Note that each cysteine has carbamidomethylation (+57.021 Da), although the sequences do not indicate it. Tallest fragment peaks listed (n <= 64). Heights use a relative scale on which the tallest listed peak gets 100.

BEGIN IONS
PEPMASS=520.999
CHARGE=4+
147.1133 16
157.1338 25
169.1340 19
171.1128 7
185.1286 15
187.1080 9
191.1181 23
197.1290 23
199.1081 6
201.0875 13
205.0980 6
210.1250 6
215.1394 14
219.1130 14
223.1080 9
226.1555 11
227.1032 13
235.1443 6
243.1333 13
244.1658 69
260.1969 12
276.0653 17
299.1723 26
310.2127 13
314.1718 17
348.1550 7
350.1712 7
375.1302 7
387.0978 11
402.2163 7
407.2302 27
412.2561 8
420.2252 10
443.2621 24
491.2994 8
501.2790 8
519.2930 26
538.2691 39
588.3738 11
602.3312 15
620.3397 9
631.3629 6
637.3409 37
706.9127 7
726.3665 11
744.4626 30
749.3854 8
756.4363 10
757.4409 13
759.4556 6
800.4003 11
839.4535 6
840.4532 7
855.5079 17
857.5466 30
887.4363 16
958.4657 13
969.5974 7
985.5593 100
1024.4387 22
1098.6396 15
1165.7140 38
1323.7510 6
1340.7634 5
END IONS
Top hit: KFGSVTECDVASYVMYPK
Reliability: 0.99
PTMs: only the fixed ones | Theoretical neutral mass: 2079.9645 Da | Share of listed intensity explained: 34% | Bond coverage: 13 of 17 | From protein: Pyruvate carboxylase (SMACR_05967, A0A8S8ZUM7) | Position in protein: 967-984 | Observed mass: 2079.967 Da | Stretches of unproven order: K1-S4, C8-D9
Assigned peaks:
y1	147.1133
y2-H2O	226.1555
y2	244.1658
SYV internal	350.1712
b4-H2O	402.2163
y3	407.2302
b4	420.2252
a5	491.2994
b5-H2O	501.2790
b5	519.2930
y4	538.2691
b6-H2O	602.3312
b6	620.3397
y5	637.3409
b7	749.3854
y6	800.4003
y7	887.4363
y8	958.4657
b9	1024.4387

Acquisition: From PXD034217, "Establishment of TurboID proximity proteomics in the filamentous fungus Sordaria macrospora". The specimen is from Sordaria macrospora. Recorded for this sample: material: mycelium; medium: Sordaria Westergaard's medium with 50 nM biotin and 40 mg/L arginine; time: 4 days growth; treatment: biotin boost 10 µM, 30 min; extract: biotin affinity purification (Strep-Tactin). Digestion was done with trypsin. Acquisition instrument: Q Exactive HF. Note that fragments of known charge are reported as if singly charged.